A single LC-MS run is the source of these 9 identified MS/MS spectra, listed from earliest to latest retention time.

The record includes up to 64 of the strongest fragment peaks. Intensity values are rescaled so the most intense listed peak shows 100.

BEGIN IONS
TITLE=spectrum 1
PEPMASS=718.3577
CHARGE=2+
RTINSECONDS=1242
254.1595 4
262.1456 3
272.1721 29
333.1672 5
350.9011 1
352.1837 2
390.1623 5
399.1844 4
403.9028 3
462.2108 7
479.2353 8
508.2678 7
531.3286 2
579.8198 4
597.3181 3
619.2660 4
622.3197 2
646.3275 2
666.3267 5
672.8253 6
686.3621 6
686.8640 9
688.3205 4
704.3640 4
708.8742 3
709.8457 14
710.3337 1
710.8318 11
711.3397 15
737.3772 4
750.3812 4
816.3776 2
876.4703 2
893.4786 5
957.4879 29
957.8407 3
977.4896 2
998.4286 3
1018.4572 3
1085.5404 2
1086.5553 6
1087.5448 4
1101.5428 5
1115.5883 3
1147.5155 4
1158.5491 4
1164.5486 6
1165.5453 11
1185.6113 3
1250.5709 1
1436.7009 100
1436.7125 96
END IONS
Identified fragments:
y2: 272.1721
y9: 957.4879
y10: 1085.5404
b4: 479.2353
b11: 1164.5486
y2-H2O: 254.1595
b3-H2O: 333.1672
b4-NH3: 462.2108
b11-NH3: 1147.5155
parent-CH4SO++: 686.3621
parent-NH3++: 709.8457
parent-CH4SO++ isotope: 686.8640
Likeliest peptide: NHVQPIGM[Oxidation]GVDPR (0.90)

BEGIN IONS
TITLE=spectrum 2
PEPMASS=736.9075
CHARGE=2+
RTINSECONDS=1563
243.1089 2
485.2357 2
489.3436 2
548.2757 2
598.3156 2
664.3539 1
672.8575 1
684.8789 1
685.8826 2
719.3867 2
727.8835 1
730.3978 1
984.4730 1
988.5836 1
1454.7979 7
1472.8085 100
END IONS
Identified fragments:
y4: 489.3436
y8: 988.5836
b2: 243.1089
b4: 485.2357
b5: 598.3156
b8: 984.4730
b9-NH3++: 548.2757
parent: 1472.8085
Likeliest peptide: NQLELDRDKLTK (0.90)

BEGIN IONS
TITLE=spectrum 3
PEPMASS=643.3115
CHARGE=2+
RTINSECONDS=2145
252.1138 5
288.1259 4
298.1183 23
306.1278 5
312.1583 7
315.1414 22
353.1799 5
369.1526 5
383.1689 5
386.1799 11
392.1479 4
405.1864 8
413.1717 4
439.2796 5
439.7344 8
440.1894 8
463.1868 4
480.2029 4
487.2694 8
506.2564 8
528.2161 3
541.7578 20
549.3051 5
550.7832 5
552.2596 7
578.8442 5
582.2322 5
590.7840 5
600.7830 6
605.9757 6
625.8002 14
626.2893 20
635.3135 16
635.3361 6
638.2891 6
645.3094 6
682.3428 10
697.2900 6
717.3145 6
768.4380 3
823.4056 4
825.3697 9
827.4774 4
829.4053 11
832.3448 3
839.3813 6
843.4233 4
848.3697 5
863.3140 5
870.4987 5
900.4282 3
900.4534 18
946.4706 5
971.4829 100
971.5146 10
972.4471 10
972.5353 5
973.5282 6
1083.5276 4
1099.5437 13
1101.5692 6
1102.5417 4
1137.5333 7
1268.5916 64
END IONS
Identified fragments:
y5: 682.3428
y6: 829.4053
y7: 900.4534
y8: 971.4829
y9: 1099.5437
b2: 315.1414
b3: 386.1799
b7: 848.3697
y4-H2O: 549.3051
y9-NH3++: 541.7578
b2-NH3: 298.1183
b3-NH3: 369.1526
b4-NH3: 440.1894
int. FDE: 392.1479
Likeliest peptide: WQAAFDEYKK (0.99)

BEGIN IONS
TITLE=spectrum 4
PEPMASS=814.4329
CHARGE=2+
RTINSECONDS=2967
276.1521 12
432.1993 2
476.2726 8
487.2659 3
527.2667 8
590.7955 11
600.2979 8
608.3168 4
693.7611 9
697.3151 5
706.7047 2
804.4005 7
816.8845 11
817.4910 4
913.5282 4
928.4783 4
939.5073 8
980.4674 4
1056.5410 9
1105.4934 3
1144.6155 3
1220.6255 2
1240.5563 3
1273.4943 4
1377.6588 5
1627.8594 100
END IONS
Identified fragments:
y2: 276.1521
y8: 913.5282
b6: 600.2979
b10: 1056.5410
b7-H2O: 697.3151
parent: 1627.8594
Likeliest peptide: TVGDLNDVIEKAPEK (0.90)

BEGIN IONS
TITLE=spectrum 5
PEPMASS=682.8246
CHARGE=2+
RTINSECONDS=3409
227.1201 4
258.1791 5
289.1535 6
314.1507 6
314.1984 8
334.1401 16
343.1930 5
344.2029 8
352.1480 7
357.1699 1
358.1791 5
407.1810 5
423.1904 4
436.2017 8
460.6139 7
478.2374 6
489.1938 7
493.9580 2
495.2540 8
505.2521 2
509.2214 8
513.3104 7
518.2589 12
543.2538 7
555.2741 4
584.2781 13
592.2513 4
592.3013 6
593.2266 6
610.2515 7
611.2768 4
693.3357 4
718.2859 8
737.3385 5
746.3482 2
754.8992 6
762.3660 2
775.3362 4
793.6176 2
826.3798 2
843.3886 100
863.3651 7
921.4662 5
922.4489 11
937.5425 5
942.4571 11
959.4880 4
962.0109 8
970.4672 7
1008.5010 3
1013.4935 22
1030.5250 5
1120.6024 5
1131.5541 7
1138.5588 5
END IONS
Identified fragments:
y4: 436.2017
y6: 746.3482
y7: 843.3886
y8: 942.4571
y9: 1013.4935
b3: 352.1480
b4: 423.1904
b3-H2O: 334.1401
int. PYFSD: 610.2515
Likeliest peptide: TSYAVPYFSDSK (0.90)

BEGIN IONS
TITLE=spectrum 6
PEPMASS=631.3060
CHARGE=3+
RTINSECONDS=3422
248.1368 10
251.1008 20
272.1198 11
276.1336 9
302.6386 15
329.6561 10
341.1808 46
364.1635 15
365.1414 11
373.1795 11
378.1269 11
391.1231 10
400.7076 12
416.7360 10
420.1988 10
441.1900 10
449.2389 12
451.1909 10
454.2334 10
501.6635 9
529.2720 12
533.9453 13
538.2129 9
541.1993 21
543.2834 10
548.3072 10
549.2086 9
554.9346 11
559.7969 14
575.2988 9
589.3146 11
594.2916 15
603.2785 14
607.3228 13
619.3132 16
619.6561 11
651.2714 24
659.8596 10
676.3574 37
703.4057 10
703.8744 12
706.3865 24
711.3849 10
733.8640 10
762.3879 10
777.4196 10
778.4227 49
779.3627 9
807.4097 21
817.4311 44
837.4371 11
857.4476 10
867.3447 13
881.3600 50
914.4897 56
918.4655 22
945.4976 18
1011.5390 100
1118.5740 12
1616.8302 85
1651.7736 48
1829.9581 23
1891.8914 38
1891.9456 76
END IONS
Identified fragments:
y6: 706.3865
y7: 777.4196
y8: 914.4897
y9: 1011.5390
y12++: 676.3574
y13++: 733.8640
y14++: 807.4097
b4: 541.1993
b7: 881.3600
b7++: 441.1900
b11++: 651.2714
y8-NH3++: 449.2389
y11-NH3++: 619.3132
a2: 251.1008
parent: 1891.8914
int. DPK: 341.1808
int. DFD: 378.1269
Likeliest peptide: YDFDPKDPHADFAVVR (0.99)
Probably mixed in: QFPNSTVSITDIKPC[Carbamidomethyl]GK (3+, m/z 631.32): b2 276.1336, y3 364.1635, y5 589.3146, y8 918.4655, y15 1616.8302

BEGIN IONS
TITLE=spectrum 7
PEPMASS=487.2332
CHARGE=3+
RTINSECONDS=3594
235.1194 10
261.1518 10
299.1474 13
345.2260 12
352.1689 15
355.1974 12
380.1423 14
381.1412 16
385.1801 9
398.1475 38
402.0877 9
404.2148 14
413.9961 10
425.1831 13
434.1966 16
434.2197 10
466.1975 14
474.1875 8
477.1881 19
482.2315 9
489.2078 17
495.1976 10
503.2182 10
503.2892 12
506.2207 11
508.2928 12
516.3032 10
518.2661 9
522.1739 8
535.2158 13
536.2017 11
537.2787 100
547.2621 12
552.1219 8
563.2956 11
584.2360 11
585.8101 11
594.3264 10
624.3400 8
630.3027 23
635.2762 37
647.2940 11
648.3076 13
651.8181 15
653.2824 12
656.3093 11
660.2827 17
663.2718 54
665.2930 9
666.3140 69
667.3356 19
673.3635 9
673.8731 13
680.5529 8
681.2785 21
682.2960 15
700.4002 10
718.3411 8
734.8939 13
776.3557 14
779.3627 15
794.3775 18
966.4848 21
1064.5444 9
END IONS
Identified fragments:
y4: 537.2787
y5: 666.3140
b3: 398.1475
b4: 495.1976
b5: 681.2785
b6: 794.3775
y5-H2O: 648.3076
b3-H2O: 380.1423
b4-H2O: 477.1881
b5-H2O: 663.2718
b6-H2O: 776.3557
a5: 653.2824
Likeliest peptide: EMHPWLETFNR (0.99)

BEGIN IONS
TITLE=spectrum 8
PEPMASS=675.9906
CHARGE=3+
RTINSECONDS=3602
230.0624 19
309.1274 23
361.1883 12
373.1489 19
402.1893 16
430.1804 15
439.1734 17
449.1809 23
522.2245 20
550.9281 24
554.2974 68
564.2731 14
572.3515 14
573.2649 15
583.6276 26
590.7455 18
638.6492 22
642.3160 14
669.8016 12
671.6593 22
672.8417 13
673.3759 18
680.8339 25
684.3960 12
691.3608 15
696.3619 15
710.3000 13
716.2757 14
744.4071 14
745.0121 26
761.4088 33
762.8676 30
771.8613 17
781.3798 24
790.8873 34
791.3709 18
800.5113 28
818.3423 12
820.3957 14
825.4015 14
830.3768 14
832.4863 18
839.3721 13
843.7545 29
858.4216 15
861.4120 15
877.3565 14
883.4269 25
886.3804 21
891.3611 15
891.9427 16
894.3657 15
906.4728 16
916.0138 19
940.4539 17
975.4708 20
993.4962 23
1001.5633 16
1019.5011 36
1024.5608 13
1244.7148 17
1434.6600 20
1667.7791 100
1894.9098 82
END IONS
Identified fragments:
y4: 554.2974
y5: 691.3608
y6: 820.3957
y8: 1019.5011
y11++: 680.8339
y13++: 790.8873
y14: 1667.7791
y16: 1894.9098
b8: 894.3657
y6-NH3++: 402.1893
y14-H2O++: 825.4015
b8-NH3: 877.3565
int. GYNN: 449.1809
Likeliest peptide: MNLSGYNNLAQEHPYFK (0.99)

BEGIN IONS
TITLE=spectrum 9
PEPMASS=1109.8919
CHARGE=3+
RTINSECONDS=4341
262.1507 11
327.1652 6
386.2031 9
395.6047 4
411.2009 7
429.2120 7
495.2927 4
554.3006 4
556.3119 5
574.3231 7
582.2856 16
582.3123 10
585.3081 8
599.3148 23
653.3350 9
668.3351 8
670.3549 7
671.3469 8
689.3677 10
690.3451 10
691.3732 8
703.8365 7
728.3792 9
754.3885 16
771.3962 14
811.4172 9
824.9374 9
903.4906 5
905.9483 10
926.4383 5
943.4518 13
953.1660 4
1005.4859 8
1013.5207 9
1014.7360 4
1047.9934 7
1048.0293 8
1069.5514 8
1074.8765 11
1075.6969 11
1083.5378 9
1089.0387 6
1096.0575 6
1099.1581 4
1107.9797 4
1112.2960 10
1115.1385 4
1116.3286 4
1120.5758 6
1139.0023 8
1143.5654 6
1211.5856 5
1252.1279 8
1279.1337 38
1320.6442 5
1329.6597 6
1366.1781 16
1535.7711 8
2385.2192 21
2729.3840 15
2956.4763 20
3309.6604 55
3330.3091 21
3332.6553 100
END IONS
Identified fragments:
y2: 262.1507
y5: 574.3231
y6: 689.3677
y8: 903.4906
y10++: 582.3123
y21: 2385.2192
y23++: 1279.1337
y24++: 1329.6597
y25: 2729.3840
y28: 2956.4763
b5: 429.2120
b7: 599.3148
b8: 670.3549
b9: 771.3962
b11: 943.4518
y5-H2O: 556.3119
y6-H2O: 671.3469
y24-H2O++: 1320.6442
b5-H2O: 411.2009
b7-NH3: 582.2856
b8-NH3: 653.3350
b11-NH3: 926.4383
Likeliest peptide: SGNLGGLATGDPTYTFQKPTSAPYTIDQLASR (0.90)

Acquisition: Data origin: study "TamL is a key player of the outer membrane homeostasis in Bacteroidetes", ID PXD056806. Sample organism: Flavobacterium johnsoniae. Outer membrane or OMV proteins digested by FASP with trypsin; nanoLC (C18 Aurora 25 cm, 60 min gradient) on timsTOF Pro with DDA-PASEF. Sample conditions: medium: CYE medium. Proteolysis: trypsin. MS used: timsTOF Pro.